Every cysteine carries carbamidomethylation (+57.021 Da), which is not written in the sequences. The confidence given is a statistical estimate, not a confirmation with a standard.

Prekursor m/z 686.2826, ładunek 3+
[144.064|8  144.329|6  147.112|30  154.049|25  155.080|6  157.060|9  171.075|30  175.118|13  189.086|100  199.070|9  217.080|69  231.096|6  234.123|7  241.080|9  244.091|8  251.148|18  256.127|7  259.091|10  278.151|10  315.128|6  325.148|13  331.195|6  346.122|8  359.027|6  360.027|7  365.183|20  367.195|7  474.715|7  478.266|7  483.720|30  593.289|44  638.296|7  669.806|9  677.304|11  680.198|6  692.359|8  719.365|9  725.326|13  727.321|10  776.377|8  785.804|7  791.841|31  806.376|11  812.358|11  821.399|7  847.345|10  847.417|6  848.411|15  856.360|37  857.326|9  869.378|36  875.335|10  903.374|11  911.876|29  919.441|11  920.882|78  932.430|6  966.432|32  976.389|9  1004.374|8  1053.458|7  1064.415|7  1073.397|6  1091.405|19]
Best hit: SEEEEDRESPGSSCLSMK [0.99]
Modified residues: only the fixed ones; Error: -4.9 ppm; Bonds covered: 16 of 17; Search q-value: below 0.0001; Protein: NACHT domain-containing protein (A0A671W261); Protein positions: 4-21; Taxon: Sparus aurata
Peak annotations:
[144.064|8[unknown]  144.329|6[unknown]  147.112|30[y1]  154.049|25[unknown]  155.080|6[PG internal]  157.060|9[unknown]  171.075|30[unknown]  175.118|13[unknown]  189.086|100[a2]  199.070|9[b2-H2O]  217.080|69[b2]  231.096|6[EE-CO internal]  234.123|7[unknown]  241.080|9[EE-H2O internal]  244.091|8[unknown]  251.148|18[unknown]  256.127|7[unknown]  259.091|10[EE internal]  278.151|10[y2]  315.128|6[unknown]  325.148|13[unknown]  331.195|6[unknown]  346.122|8[b3]  359.027|6[unknown]  360.027|7[unknown]  365.183|20[y3]  367.195|7[unknown]  474.715|7[y9-H2O^2]  478.266|7[y4]  483.720|30[y9^2]  593.289|44[unknown]  638.296|7[y5]  669.806|9[y12^2]  677.304|11[unknown]  680.198|6[unknown]  692.359|8[unknown]  719.365|9[unknown]  725.326|13[y6]  727.321|10[y13^2]  776.377|8[unknown]  785.804|7[unknown]  791.841|31[y14^2]  806.376|11[unknown]  812.358|11[y7]  821.399|7[unknown]  847.345|10[unknown]  847.417|6[unknown]  848.411|15[unknown]  856.360|37[y15^2]  857.326|9[b7-H2O]  869.378|36[y8]  875.335|10[b7]  903.374|11[unknown]  911.876|29[y16-H2O^2]  919.441|11[unknown]  920.882|78[y16^2]  932.430|6[unknown]  966.432|32[y9]  976.389|9[y17-H2O^2]  1004.374|8[b8]  1053.458|7[y10]  1064.415|7[unknown]  1073.397|6[b9-H2O]  1091.405|19[b9]]

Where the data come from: The biological source of the sample is Sparus aurata. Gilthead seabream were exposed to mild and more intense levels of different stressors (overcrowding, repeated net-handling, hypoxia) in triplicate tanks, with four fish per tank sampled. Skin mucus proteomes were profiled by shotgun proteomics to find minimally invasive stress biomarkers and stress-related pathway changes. Recorded for this sample: material: skin mucus; treatment: hypoxia. Digested with trypsin. Acquisition instrument: Q Exactive.